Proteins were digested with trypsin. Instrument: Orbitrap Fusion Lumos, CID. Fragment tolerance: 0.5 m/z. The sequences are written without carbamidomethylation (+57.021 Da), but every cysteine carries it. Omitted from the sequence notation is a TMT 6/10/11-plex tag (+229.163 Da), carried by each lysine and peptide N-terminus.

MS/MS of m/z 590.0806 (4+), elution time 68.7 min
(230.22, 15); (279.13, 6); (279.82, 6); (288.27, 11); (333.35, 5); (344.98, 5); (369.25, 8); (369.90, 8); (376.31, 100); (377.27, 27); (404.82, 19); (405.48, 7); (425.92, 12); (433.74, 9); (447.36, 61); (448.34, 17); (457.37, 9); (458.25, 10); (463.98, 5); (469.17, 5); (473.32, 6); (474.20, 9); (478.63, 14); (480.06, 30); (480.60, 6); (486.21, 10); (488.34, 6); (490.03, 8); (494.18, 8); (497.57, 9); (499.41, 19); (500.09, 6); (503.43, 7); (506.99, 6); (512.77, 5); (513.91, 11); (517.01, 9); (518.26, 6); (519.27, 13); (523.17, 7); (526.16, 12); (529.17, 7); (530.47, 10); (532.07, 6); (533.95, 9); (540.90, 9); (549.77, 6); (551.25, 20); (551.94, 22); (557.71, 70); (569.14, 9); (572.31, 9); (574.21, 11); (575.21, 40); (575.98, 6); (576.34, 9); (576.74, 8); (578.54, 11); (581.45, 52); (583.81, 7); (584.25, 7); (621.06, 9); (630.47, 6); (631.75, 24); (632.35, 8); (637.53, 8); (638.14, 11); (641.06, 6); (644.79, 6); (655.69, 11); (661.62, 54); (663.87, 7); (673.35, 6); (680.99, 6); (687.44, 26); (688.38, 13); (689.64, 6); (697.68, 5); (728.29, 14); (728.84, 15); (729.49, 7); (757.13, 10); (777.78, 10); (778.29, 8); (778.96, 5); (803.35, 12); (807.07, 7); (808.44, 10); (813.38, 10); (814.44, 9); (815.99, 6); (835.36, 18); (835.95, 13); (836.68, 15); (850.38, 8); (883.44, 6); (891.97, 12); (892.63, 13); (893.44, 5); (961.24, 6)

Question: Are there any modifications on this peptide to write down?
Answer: Yes, the peptide carries oxidation on M7.

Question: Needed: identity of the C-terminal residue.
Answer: Lysine, written K.

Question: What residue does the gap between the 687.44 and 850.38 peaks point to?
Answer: Delta = 162.94; match: tyrosine (Y) (residue mass 163.06).

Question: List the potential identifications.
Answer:
#1 DVDGAYM[+15.9949]TKVDLQAK (99%)

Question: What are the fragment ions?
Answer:
376.31 y1
377.27 y1 iso1
447.36 y2
448.34 y2 iso1
499.41 b7²⁺
557.71 y10³⁺
575.21 y3
581.45 y11³⁺
630.47 y7²⁺
680.99 y8²⁺
687.44 b5
803.35 y5
835.36 b11²⁺
850.38 b6
891.97 b12²⁺

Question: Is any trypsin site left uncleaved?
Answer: No cut occurred after K9, so the count is 1.

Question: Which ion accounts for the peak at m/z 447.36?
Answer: The peak at m/z 447.36 is y2: the last 2 residues (AK), charge 1+.

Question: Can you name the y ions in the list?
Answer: y1, y2, y3, y5, y7, y8, y10 and y11.

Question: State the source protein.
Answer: Keratin, type II cytoskeletal 1 (KRT1, P04264, Homo sapiens), residues 290 to 304.